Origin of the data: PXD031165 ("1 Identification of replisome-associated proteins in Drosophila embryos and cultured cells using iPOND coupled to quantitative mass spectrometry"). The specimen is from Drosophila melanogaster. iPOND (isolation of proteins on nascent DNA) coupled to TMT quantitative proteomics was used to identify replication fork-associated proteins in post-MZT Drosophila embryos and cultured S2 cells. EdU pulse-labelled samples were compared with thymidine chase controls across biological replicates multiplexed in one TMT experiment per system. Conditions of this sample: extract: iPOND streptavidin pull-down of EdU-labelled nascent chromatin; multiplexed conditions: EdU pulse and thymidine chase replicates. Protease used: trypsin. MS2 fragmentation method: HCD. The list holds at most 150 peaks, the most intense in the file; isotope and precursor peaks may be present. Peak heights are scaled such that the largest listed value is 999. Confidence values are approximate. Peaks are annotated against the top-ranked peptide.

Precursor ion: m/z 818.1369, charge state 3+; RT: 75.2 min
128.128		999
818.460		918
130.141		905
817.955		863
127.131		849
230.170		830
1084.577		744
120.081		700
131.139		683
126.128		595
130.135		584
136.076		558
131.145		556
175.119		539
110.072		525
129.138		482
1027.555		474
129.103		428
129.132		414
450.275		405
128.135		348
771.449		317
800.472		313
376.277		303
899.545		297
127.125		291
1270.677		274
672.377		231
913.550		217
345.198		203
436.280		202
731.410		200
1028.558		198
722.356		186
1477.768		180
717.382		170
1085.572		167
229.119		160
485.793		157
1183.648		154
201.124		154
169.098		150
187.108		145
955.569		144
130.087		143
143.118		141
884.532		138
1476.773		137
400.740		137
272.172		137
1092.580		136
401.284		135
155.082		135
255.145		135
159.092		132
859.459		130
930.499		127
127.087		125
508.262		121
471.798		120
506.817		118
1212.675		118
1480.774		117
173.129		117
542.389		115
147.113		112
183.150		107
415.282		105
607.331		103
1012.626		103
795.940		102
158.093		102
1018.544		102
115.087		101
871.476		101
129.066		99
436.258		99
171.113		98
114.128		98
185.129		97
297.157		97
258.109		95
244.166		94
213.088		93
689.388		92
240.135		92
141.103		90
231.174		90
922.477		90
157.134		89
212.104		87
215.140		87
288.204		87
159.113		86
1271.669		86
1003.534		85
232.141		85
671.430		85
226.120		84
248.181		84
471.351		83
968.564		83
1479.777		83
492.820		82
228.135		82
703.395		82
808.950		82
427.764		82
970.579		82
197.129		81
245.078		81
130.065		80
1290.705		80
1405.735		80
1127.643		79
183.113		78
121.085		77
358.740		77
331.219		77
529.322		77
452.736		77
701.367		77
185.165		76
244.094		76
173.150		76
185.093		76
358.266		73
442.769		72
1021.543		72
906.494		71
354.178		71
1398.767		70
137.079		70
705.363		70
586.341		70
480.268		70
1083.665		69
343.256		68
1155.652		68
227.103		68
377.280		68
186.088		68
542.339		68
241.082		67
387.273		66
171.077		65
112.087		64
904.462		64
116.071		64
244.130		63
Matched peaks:
128.13,reporter ion
130.14,reporter ion
127.13,reporter ion
230.17,tag ion
1084.58,y10
131.14,reporter ion
126.13,reporter ion
130.14,reporter ion
131.15,reporter ion
175.12,y1
129.14,reporter ion
1027.56,y9
129.13,reporter ion
450.28,b6++
128.14,reporter ion
800.47,b5
899.55,b6
127.13,reporter ion
1270.68,y12
731.41,y6
1028.56,y9 isotope
1085.57,y10 isotope
1183.65,y11
400.74,b5++
859.46,y7
930.50,y8
506.82,b7++
542.39,b3
1012.63,b7
158.09,y1-NH3
297.16,int. PAQ
231.17,tag ion isotope
288.20,y2
1271.67,y12 isotope
671.43,b4
226.12,int. GPA
471.35,b2
354.18,int. GPAQ
1083.67,b8
542.34,b8++
387.27,y3
112.09,immonium R-NH3
244.13,int. SVG
Possible identities: {"K[TMT6plex]LAEEVIAVSVGPAQSQEVIR": 0.95}
PTMs: a TMT 6/10/11-plex tag on K1
Molecular formula: C105[13C]4H187N28[15N]O34
Calculated monoisotopic mass: 2451.3900 Da
Matched intensity: 47%
Protein: Electron transfer flavoprotein subunit beta (Etfb, Q8MR58)
Location: 55-75
Organism: Drosophila melanogaster